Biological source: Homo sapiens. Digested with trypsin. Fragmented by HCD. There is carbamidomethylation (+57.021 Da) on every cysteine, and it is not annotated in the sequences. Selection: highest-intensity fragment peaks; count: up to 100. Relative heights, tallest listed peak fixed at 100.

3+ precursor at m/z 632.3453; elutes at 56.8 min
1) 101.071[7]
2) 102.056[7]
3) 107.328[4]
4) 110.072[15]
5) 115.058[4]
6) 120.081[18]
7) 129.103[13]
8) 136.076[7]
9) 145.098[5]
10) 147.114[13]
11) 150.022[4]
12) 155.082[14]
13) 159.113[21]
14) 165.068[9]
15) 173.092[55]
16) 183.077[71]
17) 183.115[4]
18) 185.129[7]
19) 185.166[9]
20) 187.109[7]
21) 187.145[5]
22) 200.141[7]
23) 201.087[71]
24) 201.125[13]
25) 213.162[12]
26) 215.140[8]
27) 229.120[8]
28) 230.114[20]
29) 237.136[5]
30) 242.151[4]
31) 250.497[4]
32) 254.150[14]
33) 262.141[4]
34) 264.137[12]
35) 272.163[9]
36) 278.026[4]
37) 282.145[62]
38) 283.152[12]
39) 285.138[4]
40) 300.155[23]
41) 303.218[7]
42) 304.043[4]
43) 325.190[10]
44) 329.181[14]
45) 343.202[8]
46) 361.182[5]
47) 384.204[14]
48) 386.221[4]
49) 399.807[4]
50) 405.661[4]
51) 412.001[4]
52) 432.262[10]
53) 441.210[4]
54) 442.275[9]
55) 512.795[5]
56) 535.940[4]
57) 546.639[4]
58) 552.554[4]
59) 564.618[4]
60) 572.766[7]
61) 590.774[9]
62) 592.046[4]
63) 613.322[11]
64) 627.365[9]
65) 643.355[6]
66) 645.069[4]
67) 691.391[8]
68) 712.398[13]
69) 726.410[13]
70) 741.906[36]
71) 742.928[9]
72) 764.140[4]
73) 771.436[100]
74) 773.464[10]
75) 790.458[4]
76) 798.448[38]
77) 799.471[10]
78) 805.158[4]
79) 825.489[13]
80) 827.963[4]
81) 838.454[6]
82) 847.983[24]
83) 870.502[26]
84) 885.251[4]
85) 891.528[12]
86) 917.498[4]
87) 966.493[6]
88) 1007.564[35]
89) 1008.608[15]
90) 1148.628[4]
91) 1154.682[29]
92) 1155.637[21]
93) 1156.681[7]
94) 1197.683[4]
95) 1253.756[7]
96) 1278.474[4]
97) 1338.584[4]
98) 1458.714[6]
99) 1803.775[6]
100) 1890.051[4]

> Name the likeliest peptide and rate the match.
1. (+42.01)-ASVITQVFHVPLEERK, 0.90

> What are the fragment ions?
771.436 y6 | 201.087 b2 | 183.077 b2-H2O | 282.145 b3-H2O | 173.092 a2 | 798.448 y13++ | 741.906 y12++ | 1007.564 y8 | 870.502 y7 | 847.983 y14++ | 300.155 b3 | 159.113 internal SV-CO | 230.114 internal TQ | 120.081 immonium F | 110.072 immonium H | 329.181 y5-NH3++ | 384.204 internal VFH | 129.103 y1-H2O | 147.114 y1 | 213.162 internal VI | 432.262 y3 | 272.163 a3 | 185.166 internal VI-CO | 215.140 internal IT | 303.218 y2 | 102.056 immonium E | 187.109 internal SV | 101.071 immonium Q | 237.136 internal HV | 187.145 internal IT-CO | 386.221 y6++

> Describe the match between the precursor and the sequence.
The computed m/z is 632.3510; the error is therefore -9.1 ppm.

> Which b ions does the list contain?
b2 and b3.

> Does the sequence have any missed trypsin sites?
Cleavage was missed after R15, for a total of 1.

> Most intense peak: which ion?
It is y6 at m/z 771.436: the last 6 residues (PLEERK), charge 1+.